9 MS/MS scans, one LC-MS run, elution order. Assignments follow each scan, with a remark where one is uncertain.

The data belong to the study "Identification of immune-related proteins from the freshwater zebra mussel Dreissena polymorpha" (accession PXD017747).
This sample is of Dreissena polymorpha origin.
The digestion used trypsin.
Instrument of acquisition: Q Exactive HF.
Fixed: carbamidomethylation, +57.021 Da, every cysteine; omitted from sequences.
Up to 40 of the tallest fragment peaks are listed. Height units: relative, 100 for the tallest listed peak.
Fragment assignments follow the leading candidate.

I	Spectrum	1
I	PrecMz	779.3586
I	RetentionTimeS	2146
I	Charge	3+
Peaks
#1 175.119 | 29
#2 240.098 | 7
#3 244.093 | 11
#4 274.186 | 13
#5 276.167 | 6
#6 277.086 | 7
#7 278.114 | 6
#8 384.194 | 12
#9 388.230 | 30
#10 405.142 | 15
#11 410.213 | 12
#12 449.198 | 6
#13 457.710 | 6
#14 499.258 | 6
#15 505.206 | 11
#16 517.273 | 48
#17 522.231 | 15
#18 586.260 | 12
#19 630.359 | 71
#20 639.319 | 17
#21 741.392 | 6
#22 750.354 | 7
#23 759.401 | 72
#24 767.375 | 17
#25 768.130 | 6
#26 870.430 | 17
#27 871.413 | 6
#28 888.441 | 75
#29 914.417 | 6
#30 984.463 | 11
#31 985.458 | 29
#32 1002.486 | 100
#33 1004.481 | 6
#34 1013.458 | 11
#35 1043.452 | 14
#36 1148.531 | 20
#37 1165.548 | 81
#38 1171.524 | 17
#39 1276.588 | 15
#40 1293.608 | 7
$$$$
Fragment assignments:
  175.119 y1
  244.093 internal-NE
  274.186 y2
  277.086 internal-M(+15.99)E
  278.114 internal-YN
  384.194 b6^2
  388.230 y3
  405.142 internal-QM(+15.99)E
  410.213 b3
  449.198 b7-17^2
  457.710 b7^2
  499.258 y4-18
  505.206 internal-TQQM(+15.99)
  517.273 y4
  522.231 b8^2
  586.260 b9^2
  630.359 y5
  639.319 b5
  741.392 y6-18
  750.354 b6-17
  759.401 y6
  767.375 b6
  870.430 y7-18
  871.413 y7-17
  888.441 y7
  914.417 b7
  984.463 y8-18
  985.458 y8-17
  1002.486 y8
  1043.452 b8
  1148.531 y9-17
  1165.548 y9
  1171.524 b9
  1276.588 y10-17
  1293.608 y10
Candidates: {"TK(+43.01)HTQQM(+15.99)EQYNEELENVR": "90%"}

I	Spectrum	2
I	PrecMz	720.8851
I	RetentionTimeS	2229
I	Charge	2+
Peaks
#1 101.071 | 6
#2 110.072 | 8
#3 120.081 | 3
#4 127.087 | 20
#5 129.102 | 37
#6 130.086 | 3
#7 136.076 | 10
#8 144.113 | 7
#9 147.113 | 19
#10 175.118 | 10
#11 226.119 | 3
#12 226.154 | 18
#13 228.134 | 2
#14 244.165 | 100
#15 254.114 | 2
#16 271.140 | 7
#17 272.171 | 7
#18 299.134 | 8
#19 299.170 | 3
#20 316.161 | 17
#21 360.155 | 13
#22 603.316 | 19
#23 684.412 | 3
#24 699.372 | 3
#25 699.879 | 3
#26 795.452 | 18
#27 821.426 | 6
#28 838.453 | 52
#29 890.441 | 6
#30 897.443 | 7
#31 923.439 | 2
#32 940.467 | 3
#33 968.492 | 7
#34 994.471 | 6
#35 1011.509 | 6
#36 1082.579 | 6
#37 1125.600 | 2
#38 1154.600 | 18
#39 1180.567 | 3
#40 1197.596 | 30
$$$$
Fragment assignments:
  120.081 Imm-F
  129.102 y1-18
  130.086 y1-17
  147.113 y1
  226.119 b2-17
  226.154 y2-18
  244.165 y2
  360.155 internal-DPF
  603.316 y5
  821.426 b8-17
  838.453 b8
  1082.579 b10
  1180.567 b11-17
  1197.596 b11
Candidates: {"AK(+43.01)ARPVGDPFDPK": "35%"}

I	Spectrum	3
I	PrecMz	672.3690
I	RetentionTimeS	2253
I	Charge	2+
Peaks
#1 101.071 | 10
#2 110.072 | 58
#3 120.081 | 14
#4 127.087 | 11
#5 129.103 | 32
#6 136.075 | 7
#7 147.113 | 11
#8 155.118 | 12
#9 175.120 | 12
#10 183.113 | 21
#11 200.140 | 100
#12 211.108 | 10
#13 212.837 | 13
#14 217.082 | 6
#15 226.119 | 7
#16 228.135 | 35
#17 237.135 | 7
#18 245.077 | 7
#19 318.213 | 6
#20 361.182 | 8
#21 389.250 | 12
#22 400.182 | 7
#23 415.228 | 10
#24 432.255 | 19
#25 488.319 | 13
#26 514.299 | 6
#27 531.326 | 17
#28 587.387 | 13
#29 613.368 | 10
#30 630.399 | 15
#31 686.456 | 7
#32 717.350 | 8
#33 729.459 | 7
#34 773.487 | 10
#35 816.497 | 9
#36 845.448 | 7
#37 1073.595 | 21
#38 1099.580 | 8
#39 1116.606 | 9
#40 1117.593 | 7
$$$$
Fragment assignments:
  101.071 Imm-Q
  129.103 y1-18
  147.113 y1
  200.140 a2
  211.108 b2-17
  228.135 b2
  318.213 y2
  400.182 b4
  415.228 y3-17
  432.255 y3
  514.299 y4-17
  531.326 y4
  613.368 y5-17
  630.399 y5
  729.459 y6
  816.497 y7
  1099.580 y10-17
  1116.606 y10
Candidates: {"NLGDQSVVVNK(+43.01)K": "90%"}

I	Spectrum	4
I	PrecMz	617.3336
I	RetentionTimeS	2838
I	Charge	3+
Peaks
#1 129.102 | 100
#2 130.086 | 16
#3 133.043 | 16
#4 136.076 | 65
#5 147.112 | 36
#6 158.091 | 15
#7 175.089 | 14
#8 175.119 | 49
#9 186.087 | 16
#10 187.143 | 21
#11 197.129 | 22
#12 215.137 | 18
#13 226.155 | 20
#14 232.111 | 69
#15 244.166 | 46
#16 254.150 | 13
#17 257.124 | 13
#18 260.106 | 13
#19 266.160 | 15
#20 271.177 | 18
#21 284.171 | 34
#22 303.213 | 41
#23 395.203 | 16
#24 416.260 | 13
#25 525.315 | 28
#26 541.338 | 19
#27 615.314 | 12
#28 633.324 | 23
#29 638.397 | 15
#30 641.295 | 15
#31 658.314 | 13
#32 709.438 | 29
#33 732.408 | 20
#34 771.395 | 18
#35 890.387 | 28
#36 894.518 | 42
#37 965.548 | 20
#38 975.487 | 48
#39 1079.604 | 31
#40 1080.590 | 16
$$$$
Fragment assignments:
  129.102 y1-18
  130.086 y1-17
  147.112 y1
  254.150 b2-17
  257.124 internal-AGQ
  266.160 y2-18
  271.177 b2
  284.171 y2
  395.203 y3-17
  525.315 y4
  638.397 y5
  641.295 b7-17
  658.314 b7
  709.438 y6
  771.395 b8
  894.518 y8
  965.548 y9
  1079.604 y10
Candidates: {"(+43.01)-VKGGTDGINAGQALLQHK": "75%", "VK(+43.01)GGTDGINAGQALLQHK": "10%"}
The fragments leave the site open.

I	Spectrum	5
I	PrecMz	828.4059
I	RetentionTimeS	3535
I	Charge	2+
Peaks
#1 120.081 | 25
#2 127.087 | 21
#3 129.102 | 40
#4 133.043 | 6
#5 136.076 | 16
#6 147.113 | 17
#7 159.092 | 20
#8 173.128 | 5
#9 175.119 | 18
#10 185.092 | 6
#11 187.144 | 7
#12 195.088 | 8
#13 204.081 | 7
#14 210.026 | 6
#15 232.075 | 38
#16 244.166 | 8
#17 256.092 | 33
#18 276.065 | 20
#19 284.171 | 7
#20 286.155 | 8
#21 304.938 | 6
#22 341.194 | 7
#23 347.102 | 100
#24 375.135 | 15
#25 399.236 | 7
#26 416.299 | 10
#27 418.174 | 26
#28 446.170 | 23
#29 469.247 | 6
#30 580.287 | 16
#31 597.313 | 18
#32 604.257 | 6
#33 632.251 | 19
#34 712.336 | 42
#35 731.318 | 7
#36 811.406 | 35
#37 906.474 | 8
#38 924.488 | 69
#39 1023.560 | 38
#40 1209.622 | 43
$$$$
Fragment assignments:
  129.102 y1-18
  133.043 Imm-C(cam)
  147.113 y1
  159.092 Imm-W
  195.088 internal-GH
  204.081 a2
  232.075 b2
  276.065 internal-CD
  284.171 y2
  286.155 internal-VW
  341.194 y3
  347.102 b3
  375.135 internal-CDV
  399.236 internal-WVL
  418.174 a4
  446.170 b4
  469.247 y4
  580.287 y5-17
  597.313 y5
  604.257 a5
  632.251 b5
  712.336 y6
  731.318 b6
  811.406 y7
  906.474 y8-18
  924.488 y8
  1023.560 y9
Candidates: {"ACDVWVLVDQQGHK at M+1": "99%"}

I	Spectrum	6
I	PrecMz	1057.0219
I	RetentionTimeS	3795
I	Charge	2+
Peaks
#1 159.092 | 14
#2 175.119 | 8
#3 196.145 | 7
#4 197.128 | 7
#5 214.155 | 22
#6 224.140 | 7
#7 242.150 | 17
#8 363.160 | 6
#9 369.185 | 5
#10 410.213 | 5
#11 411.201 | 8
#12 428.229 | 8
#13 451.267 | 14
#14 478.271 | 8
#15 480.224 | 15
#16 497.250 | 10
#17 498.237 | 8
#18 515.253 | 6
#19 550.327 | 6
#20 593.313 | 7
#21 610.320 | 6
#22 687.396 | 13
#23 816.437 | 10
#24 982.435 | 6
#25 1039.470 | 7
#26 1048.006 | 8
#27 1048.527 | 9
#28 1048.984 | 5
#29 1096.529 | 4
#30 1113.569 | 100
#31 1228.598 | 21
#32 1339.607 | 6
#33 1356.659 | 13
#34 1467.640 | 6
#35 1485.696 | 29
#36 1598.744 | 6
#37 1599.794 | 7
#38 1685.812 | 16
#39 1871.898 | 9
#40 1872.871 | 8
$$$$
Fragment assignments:
  159.092 Imm-W
  175.119 y1
  214.155 a2
  224.140 b2-18
  242.150 b2
  411.201 b3-17
  428.229 b3
  451.267 y3
  497.250 b4-18
  498.237 b4-17
  687.396 y5
  816.437 y6
  1048.006 prec-18^2
  1113.569 y9
  1228.598 y10
  1356.659 y11
  1485.696 y12
  1685.812 y14
  1871.898 y15
Candidates: {"QIWSIEQDPAEEHVYIR": "75%"}

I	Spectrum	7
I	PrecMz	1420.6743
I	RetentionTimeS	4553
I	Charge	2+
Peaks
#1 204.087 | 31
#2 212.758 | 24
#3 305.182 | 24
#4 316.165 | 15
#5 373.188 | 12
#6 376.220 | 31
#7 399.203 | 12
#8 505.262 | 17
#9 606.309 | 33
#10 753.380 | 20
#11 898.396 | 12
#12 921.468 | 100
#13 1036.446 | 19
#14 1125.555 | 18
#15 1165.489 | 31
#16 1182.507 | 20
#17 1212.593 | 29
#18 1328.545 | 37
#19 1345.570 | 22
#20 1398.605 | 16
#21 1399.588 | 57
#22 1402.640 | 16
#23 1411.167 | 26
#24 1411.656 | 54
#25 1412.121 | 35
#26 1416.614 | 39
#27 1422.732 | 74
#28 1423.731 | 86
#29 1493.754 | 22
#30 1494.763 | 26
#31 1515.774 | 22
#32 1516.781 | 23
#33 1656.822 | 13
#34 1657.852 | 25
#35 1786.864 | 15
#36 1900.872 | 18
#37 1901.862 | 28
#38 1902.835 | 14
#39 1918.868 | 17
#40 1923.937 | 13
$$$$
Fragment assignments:
  305.182 y3
  316.165 internal-FPA
  373.188 b3
  376.220 y4
  505.262 y5
  606.309 y6
  753.380 y7
  898.396 b8-18
  921.468 y9
  1036.446 b9-17
  1125.555 y11
  1165.489 b10-17
  1182.507 b10
  1212.593 y12
  1328.545 b11-17
  1345.570 b11
  1398.605 b12-18
  1399.588 b12-17
  1411.167 prec-17^2
  1416.614 b12
  1422.732 y14
  1423.731 y14 isotope
  1493.754 y15
  1494.763 y15 isotope
  1656.822 y16
Candidates: {"QMIEEGLDHEYAPISGFPAFTEASAK at M+2": "90%"}

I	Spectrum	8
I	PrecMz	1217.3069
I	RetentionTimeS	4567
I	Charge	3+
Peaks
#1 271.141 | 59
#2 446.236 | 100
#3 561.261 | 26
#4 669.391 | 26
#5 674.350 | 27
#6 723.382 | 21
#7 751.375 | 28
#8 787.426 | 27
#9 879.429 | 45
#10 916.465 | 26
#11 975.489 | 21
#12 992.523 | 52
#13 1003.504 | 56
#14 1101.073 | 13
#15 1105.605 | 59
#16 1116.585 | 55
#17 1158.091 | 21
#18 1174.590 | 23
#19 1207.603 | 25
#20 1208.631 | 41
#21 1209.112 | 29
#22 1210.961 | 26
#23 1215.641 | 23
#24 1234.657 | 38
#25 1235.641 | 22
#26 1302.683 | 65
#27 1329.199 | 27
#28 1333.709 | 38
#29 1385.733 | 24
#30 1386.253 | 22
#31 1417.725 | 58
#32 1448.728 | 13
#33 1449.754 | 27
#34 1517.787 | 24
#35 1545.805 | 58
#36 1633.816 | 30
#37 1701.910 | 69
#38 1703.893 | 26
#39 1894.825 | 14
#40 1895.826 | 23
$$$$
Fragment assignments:
  271.141 b3
  446.236 y4
  561.261 y5
  674.350 y6
  723.382 a7
  751.375 b7
  787.426 y7
  879.429 b8
  916.465 y8
  975.489 b9-17
  992.523 b9
  1003.504 y9
  1101.073 y21^2
  1105.605 b10
  1116.585 y10
  1208.631 b23-18^2
  1209.112 b23-17^2
  1210.961 prec-18^3
  1215.641 y11
  1234.657 b11
  1302.683 y12
  1329.199 y25^2
  1333.709 b12
  1385.733 y26^2
  1417.725 y13
  1448.728 b13
  1449.754 y27^2
  1545.805 y14
  1633.816 b15
  1701.910 y16
Candidates: {"NGVLTEHQLIEVN(+0.98)GQNTVGVKDSVISEIIDSSPR at M+1": "80%", "NGVLTEHQLIEVNGQNTVGVKDSVISEIIDSSPR at M+2": "10%"}
The extra dalton could be deamidation or an isotope peak.

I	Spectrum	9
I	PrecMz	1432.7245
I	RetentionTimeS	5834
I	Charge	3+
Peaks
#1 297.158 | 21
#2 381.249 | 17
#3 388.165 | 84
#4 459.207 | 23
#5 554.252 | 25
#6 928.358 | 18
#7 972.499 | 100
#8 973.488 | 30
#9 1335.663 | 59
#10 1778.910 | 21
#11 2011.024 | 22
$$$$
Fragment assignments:
  381.249 internal-LAPV
  388.165 b3
  459.207 b4
  554.252 y4
  972.499 y8
  973.488 y17-18^2
  1335.663 y11
Candidates: {"NCLAPVLACTNLFNTNNLVVTADDTLISYLPLAHSYER at M+3": "50%"}